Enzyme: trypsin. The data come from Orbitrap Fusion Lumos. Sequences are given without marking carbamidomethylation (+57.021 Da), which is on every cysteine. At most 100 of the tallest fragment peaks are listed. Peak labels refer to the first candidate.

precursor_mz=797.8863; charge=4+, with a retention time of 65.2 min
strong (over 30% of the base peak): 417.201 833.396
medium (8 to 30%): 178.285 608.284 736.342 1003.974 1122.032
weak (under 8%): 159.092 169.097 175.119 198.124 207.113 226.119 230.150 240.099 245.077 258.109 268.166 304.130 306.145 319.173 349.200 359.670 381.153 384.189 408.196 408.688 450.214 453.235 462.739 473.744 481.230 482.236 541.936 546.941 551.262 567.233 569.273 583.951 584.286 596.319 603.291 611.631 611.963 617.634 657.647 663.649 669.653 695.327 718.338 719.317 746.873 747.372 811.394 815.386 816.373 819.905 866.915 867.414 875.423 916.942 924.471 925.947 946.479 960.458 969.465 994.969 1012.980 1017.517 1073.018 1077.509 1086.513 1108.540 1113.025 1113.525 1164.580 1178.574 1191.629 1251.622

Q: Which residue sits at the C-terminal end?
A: Arginine (R)

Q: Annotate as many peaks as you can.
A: 175.119 is y1 | 319.173 is y3 | 450.214 is y4 | 551.262 is y5 | 608.284 is y6 | 736.342 is y7 | 833.396 is y8 | 417.201 is y8 2+ | 946.479 is y9 | 473.744 is y9 2+ | 1017.517 is y10 | 1164.580 is y11 | 1251.622 is y12 | 230.150 is b2 | 482.236 is b4 | 924.471 is b7 | 462.739 is b7 2+ | 1191.629 is b10 | 596.319 is b10 2+ | 746.873 is b12 2+ | 811.394 is b13 2+ | 875.423 is b14 2+ | 583.951 is b14 3+ | 925.947 is b15 2+ | 617.634 is b15 3+ | 969.465 is b16 2+ | 1012.980 is b17 2+ | 1086.513 is b18 2+ | 1122.032 is b19 2+ | 1178.574 is b20 2+ | 718.338 is y7-H2O | 719.317 is y7-NH3 | 359.670 is y7-H2O 2+ | 815.386 is y8-H2O | 816.373 is y8-NH3 | 408.196 is y8-H2O 2+ | 408.688 is y8-NH3 2+ | 349.200 is b3-H2O | 866.915 is b14-NH3 2+ | 916.942 is b15-H2O 2+ | 960.458 is b16-H2O 2+ | 1003.974 is b17-H2O 2+ | 1077.509 is b18-H2O 2+ | 1113.025 is b19-H2O 2+ | 1113.525 is b19-NH3 2+ | 169.097 is internal PA | 198.124 is internal PQ-CO | 226.119 is internal PQ | 240.099 is internal EQ-H2O | 245.077 is internal DE | 258.109 is internal EQ | 268.166 is internal PAV | 306.145 is internal SFA | 381.153 is internal HDQ | 384.189 is internal PQGT | 567.233 is internal HDQW | 569.273 is internal PAVWD | 159.092 is imm. W | 584.286 is b14 3+ isotope | 747.372 is b12 2+ isotope | 867.414 is b14-NH3 2+ isotope

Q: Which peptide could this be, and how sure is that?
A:
- TKHDQWKPAVWDEQTSSFAIPQGTMGSR [0.99]

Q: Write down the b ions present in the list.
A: b2, b4, b7, b10, b12, b13, b14, b15, b16, b17, b18, b19 and b20.

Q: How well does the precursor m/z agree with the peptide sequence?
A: Error +0.5 ppm vs. calculated m/z 797.8859.

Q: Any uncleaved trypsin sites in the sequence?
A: Number missed: 1, directly after K2.